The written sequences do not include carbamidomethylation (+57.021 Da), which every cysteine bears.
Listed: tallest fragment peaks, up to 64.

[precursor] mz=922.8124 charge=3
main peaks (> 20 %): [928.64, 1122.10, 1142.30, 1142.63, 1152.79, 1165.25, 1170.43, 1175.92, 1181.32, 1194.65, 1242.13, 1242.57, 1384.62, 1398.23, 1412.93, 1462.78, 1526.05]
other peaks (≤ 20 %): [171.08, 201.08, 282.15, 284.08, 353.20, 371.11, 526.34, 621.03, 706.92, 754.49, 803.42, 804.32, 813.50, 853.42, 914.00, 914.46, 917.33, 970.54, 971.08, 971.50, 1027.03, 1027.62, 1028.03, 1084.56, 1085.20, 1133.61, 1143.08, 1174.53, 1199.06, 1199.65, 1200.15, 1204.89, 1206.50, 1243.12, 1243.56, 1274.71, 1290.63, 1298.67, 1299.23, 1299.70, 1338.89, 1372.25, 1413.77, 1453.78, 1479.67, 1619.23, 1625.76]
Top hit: VALSLDDILSDLVDDHEILQQTGTR (high)
Calculated monoisotopic mass: 2765.4083 Da
Precursor error: +2.5 ppm
Explained intensity: 22%
Backbone bonds with an ion: 11 of 24
Protein match: histidine kinase (Nmar_1207, A9A5U8)
Protein positions: 161-185
Organism: Nitrosopumilus maritimus
Precursor neutral mass: 2765.415 Da
Peaks accounted for:
* 171.08 = b2
* 353.20 = b4-H2O
* 706.92 = y12++
* 803.42 = y7
* 914.00 = y16++
* 970.54 = y17++
* 1027.03 = y18++
* 1084.56 = y19++
* 1142.30 = y20++
* 1142.63 = b11
* 1199.06 = y21++
* 1242.57 = y22++
* 1298.67 = y23++
* 1412.93 = y12
* 1413.77 = y12 iso1

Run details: The sample was prepared from Nitrosopumilus maritimus SCM1. Sample details: strain: SCM1; material: whole cells; medium: trace metal clean medium with 1 mM ammonia. Protease used: trypsin. What were the spectra measured on? Orbitrap Fusion. Fragment masses are of low resolution, good to about 0.5 m/z.